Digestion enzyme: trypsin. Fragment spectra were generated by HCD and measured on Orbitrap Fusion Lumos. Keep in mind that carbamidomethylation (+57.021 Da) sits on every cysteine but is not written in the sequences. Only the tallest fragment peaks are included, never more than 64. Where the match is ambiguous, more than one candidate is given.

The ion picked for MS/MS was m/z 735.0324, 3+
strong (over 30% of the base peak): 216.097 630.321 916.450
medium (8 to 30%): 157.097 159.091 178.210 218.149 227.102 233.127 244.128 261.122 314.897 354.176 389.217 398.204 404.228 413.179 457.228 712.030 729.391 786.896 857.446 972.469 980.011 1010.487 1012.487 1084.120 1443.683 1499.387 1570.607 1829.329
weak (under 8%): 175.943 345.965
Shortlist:
  GVSQPYKPSTWDQVPEWAK: high
PTMs: none
Elemental formula: C102H147N25O30
Monoisotopic mass: 2202.0746 Da
Precursor mass error: +0.4 ppm
Stretches of unproven order: G1-V2, P5-K7, S9-W11, D12-Q13, P15-E16, A18-K19
Ion assignments: y2 (218.149); y3 (404.228); y5 (630.321); y6 (729.391); y8 (972.469); y12 (1443.683); y15 2+ (916.450); b2 (157.097); b3 (244.128); b8 (857.446); b4-H2O (354.176); int SQ (216.097); int PE (227.102); int PY-CO (233.127); int PY (261.122); int PYK (389.217); int PEW (413.179); imm(W) (159.091)